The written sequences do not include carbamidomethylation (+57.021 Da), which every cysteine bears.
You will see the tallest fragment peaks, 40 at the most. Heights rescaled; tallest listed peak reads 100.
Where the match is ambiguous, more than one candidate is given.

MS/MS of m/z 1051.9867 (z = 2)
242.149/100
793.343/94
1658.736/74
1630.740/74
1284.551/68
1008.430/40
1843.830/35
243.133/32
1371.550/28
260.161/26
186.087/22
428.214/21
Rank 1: DSGRDYVSQFESSSLGQQL, 0.90
PTMs: none
Calculated mass: 2101.9552 Da
Bonds covered: 5 of 18
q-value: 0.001
Precursor neutral mass: 2101.959 Da
Order not shown by the fragments: D1-V7, S8-Q9, F10-E11, S12-L15, G16-Q17, Q18-L19
Labelled peaks:
260.16,y2
793.34,b7
1008.43,b9
1284.55,b11
1658.74,b15
1843.83,b17
242.15,y2-H2O
243.13,y2-NH3
428.21,y4-NH3
1630.74,a15
186.09,int GQ

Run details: For digestion, trypsin was used. Acquisition instrument: Q Exactive Plus.